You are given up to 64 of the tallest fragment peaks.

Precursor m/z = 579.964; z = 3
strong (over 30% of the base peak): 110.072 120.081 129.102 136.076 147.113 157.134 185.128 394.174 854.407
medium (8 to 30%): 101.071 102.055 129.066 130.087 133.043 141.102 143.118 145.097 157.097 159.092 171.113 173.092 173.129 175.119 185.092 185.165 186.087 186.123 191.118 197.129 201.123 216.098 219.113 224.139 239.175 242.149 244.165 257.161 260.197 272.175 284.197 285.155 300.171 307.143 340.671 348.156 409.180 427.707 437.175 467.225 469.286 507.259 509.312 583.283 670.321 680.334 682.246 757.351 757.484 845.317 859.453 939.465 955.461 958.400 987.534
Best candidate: ALVAGGVSQTPSYLSC[Carbamidomethyl]K
Certainty: 0.99
PTMs: carbamidomethylation on C16; Calculated monoisotopic mass: 1736.8767 Da; Bond coverage: 10 of 16; Organism: Homo sapiens; Stretches of unproven order: A1-L2, A4-Q9
Peak labels: 157.134 a2, 129.102 y1-18, 185.128 b2, 136.076 Y immonium, 854.407 y7, 147.113 y1, 394.174 y3, 284.197 b3, 101.071 Q immonium, 427.707 y7^2, 130.087 y1-17, 757.351 y6, 307.143 y2, 670.321 y5, 507.259 y4, 285.155 internal VAGG, 186.087 internal AGG, 348.156 internal PSY, 955.461 y8, 133.043 C(cam) immonium

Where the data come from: The sample under study is from Homo sapiens. Conditions of this sample: material: liver tissue; method: LC-MS/MS, Q Exactive HF. Fragmentation used: HCD.